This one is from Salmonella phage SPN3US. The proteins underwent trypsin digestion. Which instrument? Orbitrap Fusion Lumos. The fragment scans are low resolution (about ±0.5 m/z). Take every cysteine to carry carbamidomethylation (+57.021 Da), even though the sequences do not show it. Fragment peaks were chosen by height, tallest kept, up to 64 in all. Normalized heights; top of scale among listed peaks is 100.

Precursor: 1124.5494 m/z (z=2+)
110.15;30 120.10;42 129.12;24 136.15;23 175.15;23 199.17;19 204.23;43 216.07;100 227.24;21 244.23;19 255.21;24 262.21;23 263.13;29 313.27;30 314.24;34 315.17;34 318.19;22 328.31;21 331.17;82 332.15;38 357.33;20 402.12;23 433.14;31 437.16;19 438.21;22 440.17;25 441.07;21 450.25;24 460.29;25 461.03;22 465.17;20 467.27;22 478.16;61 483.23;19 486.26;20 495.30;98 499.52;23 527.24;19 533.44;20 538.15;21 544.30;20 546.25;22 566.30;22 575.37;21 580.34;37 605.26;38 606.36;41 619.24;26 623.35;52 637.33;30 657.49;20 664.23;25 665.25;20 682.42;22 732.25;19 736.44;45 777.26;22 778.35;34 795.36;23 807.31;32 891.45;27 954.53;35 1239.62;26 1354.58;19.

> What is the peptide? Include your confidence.
1. NTDFFGLVDGLDFALQYQGK: 99%

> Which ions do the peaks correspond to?
204.23 (y2) | 495.30 (y4) | 623.35 (y5) | 736.44 (y6) | 807.31 (y7) | 954.53 (y8) | 1239.62 (y11) | 1354.58 (y12) | 216.07 (b2) | 331.17 (b3) | 478.16 (b4) | 682.42 (b6) | 795.36 (b7) | 129.12 (y1-18) | 314.24 (y3-18) | 315.17 (y3-17) | 605.26 (y5-18) | 606.36 (y5-17) | 199.17 (b2-17) | 460.29 (b4-18) | 664.23 (b6-18) | 778.35 (b7-17) | 450.25 (a4) | 120.10 (immonium F) | 136.15 (immonium Y)